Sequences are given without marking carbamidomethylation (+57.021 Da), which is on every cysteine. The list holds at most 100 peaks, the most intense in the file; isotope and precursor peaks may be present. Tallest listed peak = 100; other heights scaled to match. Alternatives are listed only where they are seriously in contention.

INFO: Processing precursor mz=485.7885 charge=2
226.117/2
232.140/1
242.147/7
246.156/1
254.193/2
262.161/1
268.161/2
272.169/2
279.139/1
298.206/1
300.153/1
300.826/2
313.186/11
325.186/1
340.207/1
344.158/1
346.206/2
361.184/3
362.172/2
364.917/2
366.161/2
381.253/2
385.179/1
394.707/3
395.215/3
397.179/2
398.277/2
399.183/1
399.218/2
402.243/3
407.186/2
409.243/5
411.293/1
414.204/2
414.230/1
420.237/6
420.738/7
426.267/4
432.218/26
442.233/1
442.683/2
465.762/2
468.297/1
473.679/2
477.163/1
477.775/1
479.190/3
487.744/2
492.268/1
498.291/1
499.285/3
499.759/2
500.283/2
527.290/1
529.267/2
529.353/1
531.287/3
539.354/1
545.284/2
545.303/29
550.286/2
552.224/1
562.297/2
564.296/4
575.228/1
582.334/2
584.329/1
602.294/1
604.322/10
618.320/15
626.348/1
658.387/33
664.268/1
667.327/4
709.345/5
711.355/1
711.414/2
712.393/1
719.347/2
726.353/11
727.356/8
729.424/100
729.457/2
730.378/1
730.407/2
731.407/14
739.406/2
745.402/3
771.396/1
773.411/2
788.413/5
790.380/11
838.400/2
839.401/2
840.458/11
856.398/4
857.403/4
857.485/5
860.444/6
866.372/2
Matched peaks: y2 +GR 232.140, y3 +E 361.184, y4 +A 432.218, y5 +I 545.303, y6 +L 658.387, y7 +A 729.424, y8 +Q 857.485, b2 +LQ 242.147, b3 +A 313.186, b4 +L 426.267, b5 +I 539.354, y3-NH3 344.158, y4-H2O 414.204, y5-H2O 527.290, y7-H2O 711.414, y7-NH3 712.393, y8-NH3 840.458, y8-H2O++ 420.237, b4-NH3 409.243, a4 398.277
Sequence: LQALIAEGR (0.99)
Modifications: none
Formula: C42H75N13O13
Explained intensity: 53%
Cleavages seen: 7 of 8
Species: Caulobacter vibrioides
Observed mass: 969.562 Da

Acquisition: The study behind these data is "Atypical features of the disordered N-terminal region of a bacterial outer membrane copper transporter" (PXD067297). Origin (species): Caulobacter vibrioides NA1000. The sample: strain: NA1000; medium: PYE. Enzymatic digestion was performed using trypsin. MS/MS acquired on timsTOF Pro.